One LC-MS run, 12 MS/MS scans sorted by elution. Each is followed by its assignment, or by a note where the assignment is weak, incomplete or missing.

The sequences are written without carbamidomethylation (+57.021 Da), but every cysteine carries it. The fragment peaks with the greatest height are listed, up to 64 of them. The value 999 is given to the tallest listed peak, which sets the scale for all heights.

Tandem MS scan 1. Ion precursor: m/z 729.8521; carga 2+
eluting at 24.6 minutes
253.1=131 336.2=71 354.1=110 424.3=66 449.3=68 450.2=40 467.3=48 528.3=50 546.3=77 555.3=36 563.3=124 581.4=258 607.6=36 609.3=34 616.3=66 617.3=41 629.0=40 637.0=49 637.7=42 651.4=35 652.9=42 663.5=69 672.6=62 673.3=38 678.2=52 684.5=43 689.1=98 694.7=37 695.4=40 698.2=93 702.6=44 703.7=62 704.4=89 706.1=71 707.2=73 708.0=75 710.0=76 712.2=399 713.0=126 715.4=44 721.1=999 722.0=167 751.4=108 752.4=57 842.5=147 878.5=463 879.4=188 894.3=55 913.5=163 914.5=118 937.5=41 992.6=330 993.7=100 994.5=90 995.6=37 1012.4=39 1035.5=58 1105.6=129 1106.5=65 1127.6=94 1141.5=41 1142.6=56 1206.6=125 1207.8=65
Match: DHTLNPSEINYR (99%)
Theoretical neutral mass: 1457.6899 Da; Precursor error: -0.2 ppm; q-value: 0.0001; Source protein: S-methyl-5'-thioadenosine phosphorylase (mtnP, A0ABT5UPR3); Residues: 58-69; Taxon: Eubacterium limosum
Fragment ions: 253.1 -> b2 | 336.2 -> b3-H2O | 354.1 -> b3 | 449.3 -> b4-H2O | 467.3 -> b4 | 563.3 -> b5-H2O | 581.4 -> b5 | 672.6 -> y11 2+ | 678.2 -> b6 | 721.1 -> precursor-H2O 2+ | 878.5 -> y7 | 879.4 -> y7 M+1 | 894.3 -> b8 | 992.6 -> y8 | 993.7 -> y8 M+1 | 1105.6 -> y9 | 1106.5 -> y9 M+1 | 1206.6 -> y10

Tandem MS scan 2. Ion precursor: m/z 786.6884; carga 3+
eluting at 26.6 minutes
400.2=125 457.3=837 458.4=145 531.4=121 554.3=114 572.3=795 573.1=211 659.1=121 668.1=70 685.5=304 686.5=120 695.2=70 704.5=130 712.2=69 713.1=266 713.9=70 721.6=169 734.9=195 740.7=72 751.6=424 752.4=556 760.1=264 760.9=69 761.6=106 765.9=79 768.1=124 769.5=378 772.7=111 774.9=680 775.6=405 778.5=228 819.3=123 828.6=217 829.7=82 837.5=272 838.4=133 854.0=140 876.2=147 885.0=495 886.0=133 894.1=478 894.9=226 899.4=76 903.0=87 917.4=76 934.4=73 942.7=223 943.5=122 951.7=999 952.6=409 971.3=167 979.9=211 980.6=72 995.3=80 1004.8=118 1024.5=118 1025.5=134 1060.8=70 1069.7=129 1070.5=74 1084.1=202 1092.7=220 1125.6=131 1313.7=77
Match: GYMTTVHAYTGDQM[Oxidation]TLDGPQR (65%); GYM[Oxidation]TTVHAYTGDQMTLDGPQR (35%)
Too few site-determining ions to place the modification firmly.
Source protein: Glyceraldehyde-3-phosphate dehydrogenase (gap, A0AAC9QQJ1); Residues: 174-194; Taxon: Eubacterium limosum
Fragment ions (best match): 400.2 -> y3 | 457.3 -> y4 | 458.4 -> y4 M+1 | 531.4 -> y9 2+ | 572.3 -> y5 | 668.1 -> y12 2+ | 685.5 -> y6 | 686.5 -> y6 M+1 | 704.5 -> b13-H2O 2+ | 768.1 -> y20 3+ | 828.6 -> b15-H2O 2+ | 837.5 -> b15 2+ | 885.0 -> b16-H2O 2+ | 894.1 -> b16 2+ | 903.0 -> y16 2+ | 942.7 -> b17-H2O 2+ | 951.7 -> b17 2+ | 979.9 -> b18 2+ | 1024.5 -> b9 | 1060.8 -> y19-H2O 2+ | 1069.7 -> y19 2+ | 1092.7 -> b20 2+ | 1125.6 -> b10

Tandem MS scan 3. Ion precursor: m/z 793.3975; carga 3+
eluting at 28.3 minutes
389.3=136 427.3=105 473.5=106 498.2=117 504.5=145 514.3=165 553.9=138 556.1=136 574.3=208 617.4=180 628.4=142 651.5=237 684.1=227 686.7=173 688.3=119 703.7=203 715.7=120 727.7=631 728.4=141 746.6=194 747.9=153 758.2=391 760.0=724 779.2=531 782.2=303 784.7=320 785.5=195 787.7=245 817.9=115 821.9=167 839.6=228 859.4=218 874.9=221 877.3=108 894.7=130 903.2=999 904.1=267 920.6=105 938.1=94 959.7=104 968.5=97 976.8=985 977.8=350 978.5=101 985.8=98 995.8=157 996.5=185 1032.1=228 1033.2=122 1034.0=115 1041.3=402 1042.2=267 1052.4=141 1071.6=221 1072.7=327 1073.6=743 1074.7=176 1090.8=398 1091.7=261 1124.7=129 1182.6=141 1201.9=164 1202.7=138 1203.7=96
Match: TPVEFGAGHVEGSHNLELDTLR (99%)
Theoretical neutral mass: 2377.1662 Da; Precursor error: +1.9 ppm; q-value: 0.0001
Fragment ions: 389.3 -> y3 | 427.3 -> b4 | 504.5 -> y4 | 574.3 -> b5 | 617.4 -> y5 | 651.5 -> y18 3+ | 703.7 -> b14 2+ | 727.7 -> y20 3+ | 728.4 -> y6-H2O | 746.6 -> y6 | 760.0 -> y21 3+ | 787.7 -> precursor-H2O 3+ | 859.4 -> y7 | 903.2 -> y17 2+ | 938.1 -> b18 2+ | 976.8 -> y18 2+ | 1041.3 -> y19 2+ | 1090.8 -> y20 2+ | 1124.7 -> b11

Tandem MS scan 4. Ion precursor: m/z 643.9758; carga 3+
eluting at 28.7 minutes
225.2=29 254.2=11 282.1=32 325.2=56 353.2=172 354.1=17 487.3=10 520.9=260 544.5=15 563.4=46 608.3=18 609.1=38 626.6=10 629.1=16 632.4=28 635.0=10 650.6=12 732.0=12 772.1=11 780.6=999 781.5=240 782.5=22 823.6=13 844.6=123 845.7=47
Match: EIGAPYNLVCDVHETGR (90%)
Theoretical neutral mass: 1928.9051 Da; Precursor error: +0.3 ppm; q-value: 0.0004; Source protein: Pyridoxal 5'-phosphate synthase subunit PdxS (pdxS, A0ABT5UWK1); Residues: 184-200; Taxon: Eubacterium limosum
Fragment ions: 225.2 -> b2-H2O | 282.1 -> b3-H2O | 325.2 -> y8 3+ | 353.2 -> b4-H2O | 354.1 -> b4-H2O M+1 | 520.9 -> y13 3+ | 563.4 -> y15 3+ | 780.6 -> y13 2+ | 844.6 -> y15 2+

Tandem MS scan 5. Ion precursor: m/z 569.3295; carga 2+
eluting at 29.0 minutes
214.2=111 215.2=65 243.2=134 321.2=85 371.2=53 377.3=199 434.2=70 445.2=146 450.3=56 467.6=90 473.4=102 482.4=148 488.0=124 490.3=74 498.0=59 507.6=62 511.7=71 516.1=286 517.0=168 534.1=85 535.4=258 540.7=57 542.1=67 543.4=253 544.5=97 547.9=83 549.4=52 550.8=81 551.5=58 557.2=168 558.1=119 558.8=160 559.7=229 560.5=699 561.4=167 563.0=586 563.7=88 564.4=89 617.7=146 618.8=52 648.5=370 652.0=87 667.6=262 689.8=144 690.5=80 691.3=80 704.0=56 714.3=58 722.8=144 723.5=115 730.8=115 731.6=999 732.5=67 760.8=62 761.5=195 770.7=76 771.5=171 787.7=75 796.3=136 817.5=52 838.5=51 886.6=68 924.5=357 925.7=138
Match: VNYIITISSK (99%)
Theoretical neutral mass: 1136.6441 Da; Precursor error: +0.3 ppm; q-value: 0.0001
Fragment ions: 214.2 -> b2 | 321.2 -> y3 | 377.3 -> b3 | 434.2 -> y4 | 473.4 -> b4-NH3 | 490.3 -> b4 | 535.4 -> y5 | 560.5 -> precursor-H2O 2+ | 648.5 -> y6 | 761.5 -> y7 | 817.5 -> b7 | 886.6 -> b8-H2O | 924.5 -> y8 | 925.7 -> y8 M+1

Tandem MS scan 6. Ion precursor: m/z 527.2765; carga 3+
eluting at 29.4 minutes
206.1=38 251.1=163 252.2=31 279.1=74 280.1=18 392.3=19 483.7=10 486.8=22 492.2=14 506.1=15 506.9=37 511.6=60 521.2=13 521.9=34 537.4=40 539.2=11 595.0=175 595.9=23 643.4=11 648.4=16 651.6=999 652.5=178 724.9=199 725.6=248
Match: MFLDTANIEEIRK (90%)
Theoretical neutral mass: 1578.8076 Da; Precursor error: +0.1 ppm; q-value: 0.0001
Fragment ions: 251.1 -> a2 | 279.1 -> b2 | 486.8 -> y8 2+ | 537.4 -> y9 2+ | 595.0 -> y10 2+ | 651.6 -> y11 2+ | 724.9 -> y12 2+

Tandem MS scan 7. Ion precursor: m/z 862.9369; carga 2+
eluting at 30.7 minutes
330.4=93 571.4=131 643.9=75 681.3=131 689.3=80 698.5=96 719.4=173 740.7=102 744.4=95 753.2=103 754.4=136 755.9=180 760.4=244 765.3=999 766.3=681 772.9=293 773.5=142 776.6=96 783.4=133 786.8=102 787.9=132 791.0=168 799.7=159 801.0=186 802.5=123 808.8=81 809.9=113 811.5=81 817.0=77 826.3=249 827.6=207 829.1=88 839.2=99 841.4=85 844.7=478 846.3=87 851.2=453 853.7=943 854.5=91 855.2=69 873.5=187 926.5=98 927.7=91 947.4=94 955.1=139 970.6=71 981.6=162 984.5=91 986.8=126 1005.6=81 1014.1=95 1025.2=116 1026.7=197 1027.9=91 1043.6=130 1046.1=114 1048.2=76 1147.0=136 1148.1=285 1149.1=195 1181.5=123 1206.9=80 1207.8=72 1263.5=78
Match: GTVCTYGLIDTQGLAR (90%)
Theoretical neutral mass: 1723.8563 Da; Precursor error: +1.7 ppm; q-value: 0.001
Fragment ions: 760.4 -> y7 | 853.7 -> precursor-H2O 2+ | 873.5 -> y8 | 947.4 -> b9-H2O | 1043.6 -> y10 | 1181.5 -> b11

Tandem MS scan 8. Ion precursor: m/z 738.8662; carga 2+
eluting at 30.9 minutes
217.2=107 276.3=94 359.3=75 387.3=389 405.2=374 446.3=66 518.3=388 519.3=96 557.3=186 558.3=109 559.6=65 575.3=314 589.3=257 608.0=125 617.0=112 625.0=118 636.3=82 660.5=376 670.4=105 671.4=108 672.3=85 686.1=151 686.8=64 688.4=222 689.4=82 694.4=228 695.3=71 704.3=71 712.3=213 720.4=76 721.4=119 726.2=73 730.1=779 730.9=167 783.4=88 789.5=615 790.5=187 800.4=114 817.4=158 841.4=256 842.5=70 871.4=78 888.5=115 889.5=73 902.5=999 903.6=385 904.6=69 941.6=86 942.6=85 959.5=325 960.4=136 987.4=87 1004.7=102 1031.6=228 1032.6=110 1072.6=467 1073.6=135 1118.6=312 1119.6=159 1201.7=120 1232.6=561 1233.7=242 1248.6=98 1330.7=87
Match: MLNSEIEAAIEEK (99%)
Theoretical neutral mass: 1475.7178 Da; Precursor error: +0.1 ppm; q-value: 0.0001
Fragment ions: 217.2 -> a2 | 276.3 -> y2 | 359.3 -> b3 | 405.2 -> y3 | 446.3 -> b4 | 518.3 -> y4 | 519.3 -> y4 M+1 | 557.3 -> b5-H2O | 575.3 -> b5 | 589.3 -> y5 | 608.0 -> y11-H2O 2+ | 617.0 -> y11 2+ | 660.5 -> y6 | 670.4 -> b6-H2O | 671.4 -> b6-NH3 | 688.4 -> b6 | 689.4 -> b6 M+1 | 730.1 -> precursor-H2O 2+ | 789.5 -> y7 | 790.5 -> y7 M+1 | 800.4 -> b7-NH3 | 817.4 -> b7 | 871.4 -> b8-NH3 | 888.5 -> b8 | 889.5 -> b8 M+1 | 902.5 -> y8 | 903.6 -> y8 M+1 | 959.5 -> b9 | 960.4 -> b9 M+1 | 1031.6 -> y9 | 1032.6 -> y9 M+1 | 1072.6 -> b10 | 1073.6 -> b10 M+1 | 1118.6 -> y10 | 1119.6 -> y10 M+1 | 1201.7 -> b11 | 1232.6 -> y11 | 1233.7 -> y11 M+1 | 1330.7 -> b12

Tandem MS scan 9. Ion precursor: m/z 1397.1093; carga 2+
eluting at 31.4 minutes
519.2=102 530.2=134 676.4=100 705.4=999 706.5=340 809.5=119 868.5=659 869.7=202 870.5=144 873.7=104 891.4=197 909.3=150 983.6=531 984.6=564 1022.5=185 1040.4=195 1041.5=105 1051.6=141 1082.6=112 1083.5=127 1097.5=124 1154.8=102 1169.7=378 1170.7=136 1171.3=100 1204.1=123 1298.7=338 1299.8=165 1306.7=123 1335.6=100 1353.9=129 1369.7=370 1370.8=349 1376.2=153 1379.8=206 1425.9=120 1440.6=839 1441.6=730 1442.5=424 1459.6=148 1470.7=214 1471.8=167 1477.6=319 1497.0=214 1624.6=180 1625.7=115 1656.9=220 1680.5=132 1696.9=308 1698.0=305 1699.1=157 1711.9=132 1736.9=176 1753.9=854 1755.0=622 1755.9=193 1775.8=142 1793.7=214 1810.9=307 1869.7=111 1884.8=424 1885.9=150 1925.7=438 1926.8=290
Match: EEGVDYTDMGPETAESVDYPIYGQK (99%)
Theoretical neutral mass: 2792.2011 Da; Precursor error: +1.1 ppm; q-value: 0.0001; Source protein: Ribose 5-phosphate isomerase B (B2M23_05950, A0AAC9W2G5); Residues: 24-48; Taxon: Eubacterium limosum
Fragment ions: 530.2 -> b5 | 705.4 -> y6 | 706.5 -> y6 M+1 | 868.5 -> y7 | 891.4 -> b8-H2O | 909.3 -> b8 | 983.6 -> y8 | 1022.5 -> b9-H2O | 1040.4 -> b9 | 1041.5 -> b9 M+1 | 1082.6 -> y9 | 1097.5 -> b10 | 1169.7 -> y10 | 1170.7 -> y10 M+1 | 1298.7 -> y11 | 1299.8 -> y11 M+1 | 1369.7 -> y12 | 1370.8 -> y12 M+1 | 1470.7 -> y13 | 1471.8 -> y13 M+1 | 1477.6 -> b14-H2O | 1624.6 -> b15 | 1625.7 -> b15 M+1 | 1696.9 -> y15 | 1698.0 -> y15 M+1 | 1711.9 -> b16 | 1736.9 -> y16-NH3 | 1753.9 -> y16 | 1755.0 -> y16 M+1 | 1810.9 -> b17 | 1884.8 -> y17 | 1885.9 -> y17 M+1 | 1925.7 -> b18 | 1926.8 -> b18 M+1

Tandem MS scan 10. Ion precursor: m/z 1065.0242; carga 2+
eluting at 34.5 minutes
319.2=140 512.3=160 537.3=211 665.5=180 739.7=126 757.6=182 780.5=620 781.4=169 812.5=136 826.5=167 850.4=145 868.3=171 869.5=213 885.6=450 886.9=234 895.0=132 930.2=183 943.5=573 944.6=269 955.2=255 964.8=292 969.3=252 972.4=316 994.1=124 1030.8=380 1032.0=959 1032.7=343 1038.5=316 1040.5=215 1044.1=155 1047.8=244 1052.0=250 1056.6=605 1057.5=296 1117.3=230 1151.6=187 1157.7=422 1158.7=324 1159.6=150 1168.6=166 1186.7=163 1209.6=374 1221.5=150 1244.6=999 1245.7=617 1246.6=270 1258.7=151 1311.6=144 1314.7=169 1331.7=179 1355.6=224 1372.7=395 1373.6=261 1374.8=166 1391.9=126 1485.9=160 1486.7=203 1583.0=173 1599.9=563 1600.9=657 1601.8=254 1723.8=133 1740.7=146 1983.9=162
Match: TTIDVNLQSTLYDQFAGDK (99%)
Theoretical neutral mass: 2128.0324 Da; Precursor error: +0.7 ppm; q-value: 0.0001
Fragment ions: 319.2 -> y3 | 512.3 -> b5-H2O | 537.3 -> y5 | 665.5 -> y6 | 757.6 -> b7 | 780.5 -> y7 | 781.4 -> y7 M+1 | 885.6 -> b8 | 943.5 -> y8 | 944.6 -> y8 M+1 | 955.2 -> y17-H2O 2+ | 1056.6 -> y9 | 1057.5 -> y9 M+1 | 1157.7 -> y10 | 1158.7 -> y10 M+1 | 1168.6 -> b11-H2O | 1186.7 -> b11 | 1244.6 -> y11 | 1245.7 -> y11 M+1 | 1331.7 -> b12-H2O | 1372.7 -> y12 | 1373.6 -> y12 M+1 | 1485.9 -> y13 | 1599.9 -> y14 | 1600.9 -> y14 M+1

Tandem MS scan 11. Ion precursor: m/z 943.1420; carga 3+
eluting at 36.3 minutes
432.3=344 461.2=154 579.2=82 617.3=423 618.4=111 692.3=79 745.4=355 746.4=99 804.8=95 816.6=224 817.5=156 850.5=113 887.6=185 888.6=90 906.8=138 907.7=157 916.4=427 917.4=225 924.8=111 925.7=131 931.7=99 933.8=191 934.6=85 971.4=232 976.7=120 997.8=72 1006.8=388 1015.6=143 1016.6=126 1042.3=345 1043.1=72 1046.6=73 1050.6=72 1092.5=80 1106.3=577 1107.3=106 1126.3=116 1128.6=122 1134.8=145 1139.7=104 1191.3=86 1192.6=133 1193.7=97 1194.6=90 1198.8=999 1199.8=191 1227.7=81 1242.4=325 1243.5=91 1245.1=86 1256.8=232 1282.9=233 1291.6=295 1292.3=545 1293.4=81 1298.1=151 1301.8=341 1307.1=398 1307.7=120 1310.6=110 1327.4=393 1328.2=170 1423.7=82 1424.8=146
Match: AGVKPEDVDEVLMGCVLQAAQGQSVAR (99%)
Theoretical neutral mass: 2826.4004 Da; Precursor error: +1.3 ppm; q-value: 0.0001; Source protein: Acetyl-CoA acetyltransferase (B2M23_01195, A0AAC9QRC8); Residues: 42-68; Taxon: Eubacterium limosum
Fragment ions: 432.3 -> y4 | 617.3 -> y6 | 618.4 -> y6 M+1 | 692.3 -> b13 2+ | 745.4 -> y7 | 746.4 -> y7 M+1 | 816.6 -> y8 | 850.5 -> b16 2+ | 887.6 -> y9 | 888.6 -> y9 M+1 | 997.8 -> b19-H2O 2+ | 1006.8 -> b19 2+ | 1015.6 -> y10 | 1042.3 -> b20 2+ | 1106.3 -> b21 2+ | 1128.6 -> y11 | 1134.8 -> b22 2+ | 1139.7 -> b11 | 1198.8 -> b23 2+ | 1227.7 -> y12 | 1242.4 -> b24 2+ | 1327.4 -> b26 2+

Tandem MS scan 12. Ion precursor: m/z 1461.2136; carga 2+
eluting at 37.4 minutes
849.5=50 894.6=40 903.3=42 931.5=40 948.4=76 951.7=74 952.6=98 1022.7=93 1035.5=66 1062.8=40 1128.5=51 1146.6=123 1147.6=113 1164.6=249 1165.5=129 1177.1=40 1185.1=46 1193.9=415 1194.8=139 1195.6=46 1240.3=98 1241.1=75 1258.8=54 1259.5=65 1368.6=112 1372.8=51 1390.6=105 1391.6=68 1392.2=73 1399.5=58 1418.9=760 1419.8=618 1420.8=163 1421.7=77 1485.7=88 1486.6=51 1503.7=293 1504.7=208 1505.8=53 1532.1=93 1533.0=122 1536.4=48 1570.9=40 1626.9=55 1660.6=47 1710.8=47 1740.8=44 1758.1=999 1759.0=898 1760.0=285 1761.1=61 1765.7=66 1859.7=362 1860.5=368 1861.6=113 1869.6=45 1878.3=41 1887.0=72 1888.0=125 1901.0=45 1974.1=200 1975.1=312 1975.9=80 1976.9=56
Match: GEGYEPESVSEPELPGNQAGGFGLFIIK (90%)
Theoretical neutral mass: 2920.4131 Da; Precursor error: -0.1 ppm; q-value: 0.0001; Source protein: ATP-binding protein (B2M23_11785, A0AAC9QUU1); Residues: 93-120; Taxon: Eubacterium limosum
Fragment ions: 849.5 -> b8 | 894.6 -> y8 | 948.4 -> b9 | 951.7 -> y9 | 1022.7 -> y10 | 1035.5 -> b10 | 1146.6 -> b11-H2O | 1164.6 -> b11 | 1165.5 -> b11 M+1 | 1193.9 -> y23 2+ | 1368.6 -> y26 2+ | 1372.8 -> b13-H2O | 1390.6 -> b13 | 1391.6 -> b13 M+1 | 1418.9 -> y14 | 1419.8 -> y14 M+1 | 1485.7 -> b14-H2O | 1486.6 -> b14-H2O M+1 | 1503.7 -> b14 | 1504.7 -> b14 M+1 | 1532.1 -> y15 | 1758.1 -> y17 | 1759.0 -> y17 M+1 | 1887.0 -> y18 | 1974.1 -> y19

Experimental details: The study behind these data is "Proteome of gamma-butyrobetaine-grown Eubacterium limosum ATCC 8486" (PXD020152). Sample source (organism): Eubacterium limosum. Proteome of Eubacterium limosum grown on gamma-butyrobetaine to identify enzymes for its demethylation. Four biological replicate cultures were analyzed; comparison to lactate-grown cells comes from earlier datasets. The sample: strain: ATCC 8486; genome: CP019962.1; material: cells; treatment: gamma-butyrobetaine as growth substrate; dose: 50 mM; medium: defined anaerobic low salt medium. enzyme=trypsin. MS instrument: Orbitrap Fusion. Low-resolution MS/MS; allow 0.5 m/z on fragment masses.